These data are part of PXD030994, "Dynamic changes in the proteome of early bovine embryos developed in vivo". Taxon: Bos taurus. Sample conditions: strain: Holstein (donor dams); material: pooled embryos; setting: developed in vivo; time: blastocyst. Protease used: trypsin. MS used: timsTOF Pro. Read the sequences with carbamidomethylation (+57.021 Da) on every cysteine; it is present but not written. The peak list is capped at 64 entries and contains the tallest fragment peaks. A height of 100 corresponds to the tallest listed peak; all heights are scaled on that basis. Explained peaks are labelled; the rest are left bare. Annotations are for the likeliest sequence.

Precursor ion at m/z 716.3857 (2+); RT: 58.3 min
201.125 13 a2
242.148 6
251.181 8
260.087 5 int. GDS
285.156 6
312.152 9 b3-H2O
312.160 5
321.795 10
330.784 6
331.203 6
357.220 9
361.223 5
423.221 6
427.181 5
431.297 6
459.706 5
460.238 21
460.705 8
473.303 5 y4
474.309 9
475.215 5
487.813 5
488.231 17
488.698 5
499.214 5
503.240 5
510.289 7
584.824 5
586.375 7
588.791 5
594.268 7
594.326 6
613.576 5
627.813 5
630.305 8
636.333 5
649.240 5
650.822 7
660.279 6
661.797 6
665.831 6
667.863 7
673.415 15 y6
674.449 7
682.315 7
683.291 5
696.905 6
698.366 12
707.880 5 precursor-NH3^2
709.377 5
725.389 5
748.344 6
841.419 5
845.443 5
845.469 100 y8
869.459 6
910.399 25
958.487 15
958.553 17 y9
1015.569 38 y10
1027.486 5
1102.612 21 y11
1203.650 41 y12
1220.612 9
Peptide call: VETSGIGDSILNVK
Probability: 0.99
Molecular formula: C61H106N16O23
Monoisotopic mass: 1430.7617 Da
Error: -3.4 ppm
Share of listed intensity explained: 41%
Bonds covered: 7 of 13
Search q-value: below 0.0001
Species: Bos taurus
Residues whose order the peaks leave open: V1-E2, G7-D8, S9-I10, L11-K14